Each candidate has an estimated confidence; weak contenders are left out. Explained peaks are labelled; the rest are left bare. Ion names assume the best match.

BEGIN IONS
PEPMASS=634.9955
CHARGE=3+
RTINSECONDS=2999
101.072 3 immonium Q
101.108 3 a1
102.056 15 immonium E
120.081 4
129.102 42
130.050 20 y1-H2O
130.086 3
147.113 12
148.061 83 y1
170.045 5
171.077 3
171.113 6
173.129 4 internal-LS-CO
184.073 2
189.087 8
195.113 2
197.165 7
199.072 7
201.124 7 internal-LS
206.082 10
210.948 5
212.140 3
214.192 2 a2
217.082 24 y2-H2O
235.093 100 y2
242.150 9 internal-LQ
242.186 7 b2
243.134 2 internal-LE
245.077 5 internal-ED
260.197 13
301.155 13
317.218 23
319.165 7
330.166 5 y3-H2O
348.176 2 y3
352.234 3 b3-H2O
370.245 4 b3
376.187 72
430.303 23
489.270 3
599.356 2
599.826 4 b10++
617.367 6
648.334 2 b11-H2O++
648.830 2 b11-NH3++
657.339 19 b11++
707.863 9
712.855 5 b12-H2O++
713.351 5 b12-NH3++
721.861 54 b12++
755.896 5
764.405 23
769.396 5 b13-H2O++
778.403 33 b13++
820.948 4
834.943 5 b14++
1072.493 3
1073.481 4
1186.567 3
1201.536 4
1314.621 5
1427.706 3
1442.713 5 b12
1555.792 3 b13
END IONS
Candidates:
* KLQSEVDRLEDELLSE 99%
Error: +3.4 ppm
Intensity explained: 56%
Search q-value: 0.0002
Precursor neutral mass: 1901.965 Da

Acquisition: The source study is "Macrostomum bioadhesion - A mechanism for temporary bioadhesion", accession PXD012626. Taxon: Macrostomum lignano. Experimental condition: strain: DV1; material: tail tissue; extract: deglycosylated. The proteins underwent Lys-N digestion. MS2 spectra: HCD, acquired on Q Exactive.